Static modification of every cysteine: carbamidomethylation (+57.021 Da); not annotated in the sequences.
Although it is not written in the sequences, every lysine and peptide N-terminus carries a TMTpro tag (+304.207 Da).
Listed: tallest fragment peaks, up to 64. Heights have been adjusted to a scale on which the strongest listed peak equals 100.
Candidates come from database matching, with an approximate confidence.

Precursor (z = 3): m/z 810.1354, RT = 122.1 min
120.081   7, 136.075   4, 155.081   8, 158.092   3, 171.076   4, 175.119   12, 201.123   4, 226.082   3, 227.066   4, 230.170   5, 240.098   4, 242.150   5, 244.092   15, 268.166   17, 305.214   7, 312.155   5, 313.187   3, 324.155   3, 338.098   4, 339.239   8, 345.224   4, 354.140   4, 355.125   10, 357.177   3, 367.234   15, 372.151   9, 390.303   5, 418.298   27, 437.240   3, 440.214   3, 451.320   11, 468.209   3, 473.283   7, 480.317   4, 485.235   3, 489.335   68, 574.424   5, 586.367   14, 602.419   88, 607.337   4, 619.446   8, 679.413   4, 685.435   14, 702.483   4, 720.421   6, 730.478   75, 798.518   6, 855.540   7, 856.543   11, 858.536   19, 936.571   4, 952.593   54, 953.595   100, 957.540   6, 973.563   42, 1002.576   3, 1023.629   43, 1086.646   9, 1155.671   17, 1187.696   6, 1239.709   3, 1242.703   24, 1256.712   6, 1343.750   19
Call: LALQQDLTSMAPGLVIQAVR [0.99]
Mods: only the fixed ones | Molecular formula: C101[13C]7H187N27[15N]2O31S | Monoisotopic mass: 2427.3844 Da | Explained intensity: 67% | Cleavages seen: 17 of 19 | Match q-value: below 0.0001 | Residues the ladder does not order: S9-M10, A18-V19
Fragment matches:
| m/z | ion |
|---|---|
| 155.081 | int PG |
| 158.092 | y(1)-NH3+ |
| 175.119 | y(1)+ |
| 242.150 | int LQ |
| 244.092 | int QD |
| 268.166 | int PGL |
| 305.214 | tag ion |
| 313.187 | int ALQ |
| 345.224 | y(3)+ |
| 357.177 | int QDL |
| 367.234 | int PGLV |
| 372.151 | int QQD |
| 390.303 | a(1)+ |
| 418.298 | b(1)+ |
| 473.283 | y(4)+ |
| 480.317 | int PGLVI |
| 485.235 | int LQQD |
| 489.335 | b(2)+ |
| 574.424 | a(3)+ |
| 586.367 | y(5)+ |
| 602.419 | b(3)+ |
| 685.435 | y(6)+ |
| 702.483 | a(4)+ |
| 730.478 | b(4)+ |
| 798.518 | y(7)+ |
| 855.540 | y(8)+ |
| 858.536 | b(5)+ |
| 952.593 | y(9)+ |
| 973.563 | b(6)+ |
| 1023.629 | y(10)+ |
| 1086.646 | b(7)+ |
| 1187.696 | b(8)+ |
| 1256.712 | b(9)-H2O+ |

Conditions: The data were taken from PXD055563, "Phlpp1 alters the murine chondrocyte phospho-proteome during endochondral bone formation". Sample species: Mus musculus. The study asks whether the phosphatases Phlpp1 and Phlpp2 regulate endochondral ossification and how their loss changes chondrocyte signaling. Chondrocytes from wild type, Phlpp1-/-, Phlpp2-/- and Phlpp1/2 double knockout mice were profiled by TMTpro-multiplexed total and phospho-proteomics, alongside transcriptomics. Sample conditions: material: chondrocytes; extract: total protein (unenriched); fraction: 05. The digesting enzyme was trypsin. The data come from Orbitrap Fusion Lumos.